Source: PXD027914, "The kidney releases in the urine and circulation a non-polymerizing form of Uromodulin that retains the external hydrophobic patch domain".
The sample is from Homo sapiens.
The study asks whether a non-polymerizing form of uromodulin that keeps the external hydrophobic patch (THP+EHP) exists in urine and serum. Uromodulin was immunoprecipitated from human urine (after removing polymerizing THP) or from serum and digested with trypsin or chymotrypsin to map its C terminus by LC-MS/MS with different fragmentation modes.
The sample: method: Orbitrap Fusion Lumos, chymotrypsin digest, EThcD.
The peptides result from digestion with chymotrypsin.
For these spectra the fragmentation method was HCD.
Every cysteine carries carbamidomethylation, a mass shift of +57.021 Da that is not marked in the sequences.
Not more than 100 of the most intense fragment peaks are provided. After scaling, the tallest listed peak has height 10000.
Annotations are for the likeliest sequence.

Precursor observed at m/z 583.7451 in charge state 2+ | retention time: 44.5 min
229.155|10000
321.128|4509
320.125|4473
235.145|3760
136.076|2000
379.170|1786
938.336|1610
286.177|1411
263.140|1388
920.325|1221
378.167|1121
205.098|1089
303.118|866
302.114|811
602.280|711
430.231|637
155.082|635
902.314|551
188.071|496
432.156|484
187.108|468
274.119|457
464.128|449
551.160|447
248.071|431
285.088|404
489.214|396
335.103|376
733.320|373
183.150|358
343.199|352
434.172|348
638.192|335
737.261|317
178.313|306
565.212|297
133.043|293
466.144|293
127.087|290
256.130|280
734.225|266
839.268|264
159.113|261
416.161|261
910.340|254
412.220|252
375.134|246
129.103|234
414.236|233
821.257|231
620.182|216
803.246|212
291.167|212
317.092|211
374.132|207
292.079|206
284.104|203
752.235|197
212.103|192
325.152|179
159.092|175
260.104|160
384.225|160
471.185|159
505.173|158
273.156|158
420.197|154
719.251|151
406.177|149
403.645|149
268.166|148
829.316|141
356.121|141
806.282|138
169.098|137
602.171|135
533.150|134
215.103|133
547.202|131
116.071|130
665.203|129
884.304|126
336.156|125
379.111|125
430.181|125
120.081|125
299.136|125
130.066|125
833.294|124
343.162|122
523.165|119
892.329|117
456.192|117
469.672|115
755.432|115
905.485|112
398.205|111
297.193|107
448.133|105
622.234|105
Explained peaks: imm. C(cam) 133.04; a2+ 159.11; b2-H2O+ 169.10; b2+ 187.11; GGP internal 212.10; y2+ 229.16; b3-H2O+ 256.13; y3-H2O+ 268.17; y3+ 286.18; SGGP internal 299.14; SSC-H2O internal 317.09; SSC internal 335.10; y4+ 343.20; SCM internal 379.11; a4+ 406.18; y5-H2O+ 412.22; b4-H2O+ 416.16; y5+ 430.23; b4+ 434.17; CMGD internal 464.13; SSCM internal 466.14; b5-H2O+ 547.20; b5+ 565.21; y7+ 602.28; b6+ 622.23; b7-H2O+ 719.25; y8+ 733.32; b7+ 737.26; b8-H2O+ 806.28; a10+ 910.34; b10-H2O+ 920.33; b10+ 938.34
Putative peptide: VSSCMGDSGGPL
Posterior probability: 99%
Lower-ranked matches: -
Chemical formula: C45H75N13O19S2
Theoretical neutral mass: 1165.4744 Da
Precursor mass error: +1.1 ppm
Matched intensity: 39%
Neutral mass: 1165.476 Da
Specificity: one end was not made by the enzyme